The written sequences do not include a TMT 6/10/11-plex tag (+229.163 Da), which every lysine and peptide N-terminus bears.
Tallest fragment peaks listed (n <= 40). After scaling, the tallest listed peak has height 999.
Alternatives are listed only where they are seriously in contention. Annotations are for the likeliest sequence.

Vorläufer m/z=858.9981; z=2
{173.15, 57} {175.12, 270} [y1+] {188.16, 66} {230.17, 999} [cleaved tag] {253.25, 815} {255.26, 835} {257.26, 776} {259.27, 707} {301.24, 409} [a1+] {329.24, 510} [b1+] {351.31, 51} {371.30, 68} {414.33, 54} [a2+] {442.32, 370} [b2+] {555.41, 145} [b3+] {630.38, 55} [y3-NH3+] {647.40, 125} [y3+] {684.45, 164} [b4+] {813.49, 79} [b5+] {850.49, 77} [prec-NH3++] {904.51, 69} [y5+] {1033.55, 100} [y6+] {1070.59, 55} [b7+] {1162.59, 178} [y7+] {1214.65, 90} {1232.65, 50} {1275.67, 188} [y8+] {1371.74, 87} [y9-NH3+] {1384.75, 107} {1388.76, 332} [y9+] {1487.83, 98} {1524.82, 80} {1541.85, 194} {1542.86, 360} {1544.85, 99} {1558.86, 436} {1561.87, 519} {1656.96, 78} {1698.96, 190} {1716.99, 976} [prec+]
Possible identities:
  VLLEEQEKDR [99%]
Chemical formula: C69[13C]8H131N17[15N]2O24
Cleavages seen: 7 of 9
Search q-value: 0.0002
Neutral mass: 1715.982 Da

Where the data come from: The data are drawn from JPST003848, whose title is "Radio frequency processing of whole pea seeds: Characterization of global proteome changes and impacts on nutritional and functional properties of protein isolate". Organism(s): Lathyrus oleraceus subsp. oleraceus. Experimental condition: material: seed protein isolate. Proteins were cut into peptides with trypsin. Measurements were performed with Q Exactive as the instrument.